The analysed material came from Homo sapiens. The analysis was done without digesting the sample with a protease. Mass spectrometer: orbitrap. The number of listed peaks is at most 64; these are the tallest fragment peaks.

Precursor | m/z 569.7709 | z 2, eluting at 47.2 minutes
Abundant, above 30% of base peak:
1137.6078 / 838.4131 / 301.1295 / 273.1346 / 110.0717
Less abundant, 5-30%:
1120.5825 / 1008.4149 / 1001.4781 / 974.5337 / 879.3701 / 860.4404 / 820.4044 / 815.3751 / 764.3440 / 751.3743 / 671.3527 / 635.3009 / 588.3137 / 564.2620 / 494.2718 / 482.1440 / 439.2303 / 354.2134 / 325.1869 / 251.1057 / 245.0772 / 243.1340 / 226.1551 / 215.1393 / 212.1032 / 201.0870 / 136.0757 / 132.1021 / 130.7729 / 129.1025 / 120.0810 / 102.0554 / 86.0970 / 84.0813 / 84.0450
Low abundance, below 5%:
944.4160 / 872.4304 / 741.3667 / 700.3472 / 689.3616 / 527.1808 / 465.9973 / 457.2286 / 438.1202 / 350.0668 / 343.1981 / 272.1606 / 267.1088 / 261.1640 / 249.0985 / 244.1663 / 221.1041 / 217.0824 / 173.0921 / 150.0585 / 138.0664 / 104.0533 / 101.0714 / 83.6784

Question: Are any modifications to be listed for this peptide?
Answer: No, none to report.

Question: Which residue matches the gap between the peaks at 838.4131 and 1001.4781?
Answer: A residue mass of 163.0633, that of tyrosine (Y), matches the observed gap of 163.0650.

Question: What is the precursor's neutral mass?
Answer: The m/z less the proton mass (1.00728), all multiplied by 2, is 1137.527 Da.

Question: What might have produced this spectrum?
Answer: HYPKQSFTM
How sure: 99%

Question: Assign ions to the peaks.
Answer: Imm-Q-NH3 at 84.0450; Imm-K-NH3 at 84.0813; Imm-Q at 101.0714; Imm-M at 104.0533; Imm-H at 110.0717; Imm-F at 120.0810; Imm-Y at 136.0757; y1 at 150.0585; y2 at 251.1057; a2 at 273.1346; b2 at 301.1295; int PKQ at 354.2134; int PKQSF at 588.3137; int PKQSFT at 689.3616; b6 at 741.3667; y7-H2O at 820.4044; y7 at 838.4131; y8 at 1001.4781